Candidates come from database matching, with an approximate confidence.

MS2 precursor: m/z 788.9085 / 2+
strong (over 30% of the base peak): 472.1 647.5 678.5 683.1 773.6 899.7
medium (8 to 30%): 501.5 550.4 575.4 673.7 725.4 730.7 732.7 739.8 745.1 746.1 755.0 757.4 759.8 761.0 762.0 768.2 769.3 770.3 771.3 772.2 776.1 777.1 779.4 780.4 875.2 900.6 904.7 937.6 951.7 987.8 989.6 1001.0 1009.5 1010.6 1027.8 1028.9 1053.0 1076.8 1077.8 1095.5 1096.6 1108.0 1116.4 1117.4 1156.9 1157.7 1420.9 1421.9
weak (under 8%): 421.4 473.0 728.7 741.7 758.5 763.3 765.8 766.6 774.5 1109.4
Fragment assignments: 899.7 is y9 | 678.5 is b6 | 683.1 is y13(2+) | 647.5 is y12(2+) | 1156.9 is y11 | 780.4 is prec-H2O(2+) | 1027.8 is y10 | 900.6 is y9+i | 1076.8 is b10 | 501.5 is y5 | 550.4 is b5 | 1010.6 is y10-NH3 | 1157.7 is y11+i | 673.7 is y7 | 1028.9 is y10+i | 904.7 is b8 | 1077.8 is b10+i | 732.7 is y14(2+) | 421.4 is b4
Putative peptide: IVAHEQPEGDGAVVR, 0.99
Error: +1.2 ppm
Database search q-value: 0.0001
Neutral mass: 1575.802 Da

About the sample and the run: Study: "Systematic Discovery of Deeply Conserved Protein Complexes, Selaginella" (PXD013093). Sample: Selaginella moellendorffii. Proteolytic enzyme: trypsin. Measurements were performed with Orbitrap Fusion Lumos as the instrument. Fragment m/z values are accurate only to about 0.5.